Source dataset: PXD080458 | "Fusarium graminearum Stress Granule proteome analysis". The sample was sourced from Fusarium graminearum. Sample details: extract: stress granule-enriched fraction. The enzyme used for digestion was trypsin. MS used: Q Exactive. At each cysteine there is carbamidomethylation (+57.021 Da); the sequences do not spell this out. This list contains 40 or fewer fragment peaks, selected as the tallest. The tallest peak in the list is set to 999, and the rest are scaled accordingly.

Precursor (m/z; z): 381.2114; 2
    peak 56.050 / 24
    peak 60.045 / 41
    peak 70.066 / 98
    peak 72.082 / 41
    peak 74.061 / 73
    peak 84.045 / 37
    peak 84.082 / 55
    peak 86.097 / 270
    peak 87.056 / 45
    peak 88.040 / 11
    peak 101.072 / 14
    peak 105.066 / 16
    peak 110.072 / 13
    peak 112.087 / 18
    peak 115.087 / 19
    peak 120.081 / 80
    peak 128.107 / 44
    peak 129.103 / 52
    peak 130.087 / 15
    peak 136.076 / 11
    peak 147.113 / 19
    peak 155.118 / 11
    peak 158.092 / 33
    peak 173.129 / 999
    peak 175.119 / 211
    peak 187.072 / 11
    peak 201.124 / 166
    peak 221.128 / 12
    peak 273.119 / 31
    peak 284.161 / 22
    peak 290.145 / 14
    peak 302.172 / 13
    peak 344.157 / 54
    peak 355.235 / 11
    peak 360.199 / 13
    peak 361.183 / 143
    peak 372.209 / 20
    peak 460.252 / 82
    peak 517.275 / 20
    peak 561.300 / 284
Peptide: SITVADR (prob. 99%)
Mods: none
Molecular formula: C31H56N10O12
Calculated mass: 760.4079 Da
Precursor error: +0.4 ppm
Intensity explained: 81%
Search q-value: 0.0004
From protein: Diphthine methyl ester synthase (DPH5, Q4HZI0)
Taxon: Gibberella zeae
Stretches of unproven order: S1-I2
What each peak is:
175.119 → y1
290.145 → y2
361.183 → y3
460.252 → y4
561.300 → y5
201.124 → b2
302.172 → b3
158.092 → y1-17
273.119 → y2-17
344.157 → y3-17
284.161 → b3-18
60.045 → a1
173.129 → a2
372.209 → precursor-18^2
187.072 → int(AD)
72.082 → immonium V
74.061 → immonium T
86.097 → immonium L/I
88.040 → immonium D
112.087 → immonium R-17